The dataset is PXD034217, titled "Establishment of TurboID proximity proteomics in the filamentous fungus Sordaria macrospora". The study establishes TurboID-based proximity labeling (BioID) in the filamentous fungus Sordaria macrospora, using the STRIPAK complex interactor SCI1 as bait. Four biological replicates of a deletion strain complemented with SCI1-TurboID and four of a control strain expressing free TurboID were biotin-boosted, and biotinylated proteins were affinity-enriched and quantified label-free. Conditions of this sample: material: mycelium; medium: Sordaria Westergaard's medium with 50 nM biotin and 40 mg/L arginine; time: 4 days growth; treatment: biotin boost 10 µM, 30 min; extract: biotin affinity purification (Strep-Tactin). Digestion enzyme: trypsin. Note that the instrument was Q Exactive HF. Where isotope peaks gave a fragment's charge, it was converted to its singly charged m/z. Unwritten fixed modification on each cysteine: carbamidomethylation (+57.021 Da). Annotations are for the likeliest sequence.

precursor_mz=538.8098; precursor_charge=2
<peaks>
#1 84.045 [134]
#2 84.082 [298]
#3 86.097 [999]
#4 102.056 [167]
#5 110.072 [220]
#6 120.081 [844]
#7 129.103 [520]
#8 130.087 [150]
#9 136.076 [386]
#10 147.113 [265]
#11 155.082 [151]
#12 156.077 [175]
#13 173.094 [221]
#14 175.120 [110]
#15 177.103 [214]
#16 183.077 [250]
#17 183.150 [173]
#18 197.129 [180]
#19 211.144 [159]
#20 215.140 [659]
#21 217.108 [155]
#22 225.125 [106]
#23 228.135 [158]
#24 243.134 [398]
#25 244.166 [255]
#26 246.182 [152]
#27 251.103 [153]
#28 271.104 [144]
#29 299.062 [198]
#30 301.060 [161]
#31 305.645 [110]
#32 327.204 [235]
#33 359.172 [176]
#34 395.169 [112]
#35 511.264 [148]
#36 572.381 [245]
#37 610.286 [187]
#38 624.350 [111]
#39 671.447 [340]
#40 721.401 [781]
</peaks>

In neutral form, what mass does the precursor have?
1075.605 Da. Working: subtract the proton mass 1.00728 from the m/z, then multiply by 2.

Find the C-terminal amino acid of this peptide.
H (histidine).

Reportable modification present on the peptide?
Nope.

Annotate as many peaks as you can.
* 84.045 = imm(E-H2O)
* 86.097 = imm(L/I)
* 102.056 = a1+
* 110.072 = imm(H)
* 156.077 = y1+
* 215.140 = a2+
* 225.125 = b2-H2O+
* 243.134 = b2+
* 395.169 = y3-NH3+
* 511.264 = y4+
* 624.350 = y5+
* 721.401 = y6+

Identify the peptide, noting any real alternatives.
EILPLVQQH
Estimated confidence: very high, 99%

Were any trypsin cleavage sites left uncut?
There are none.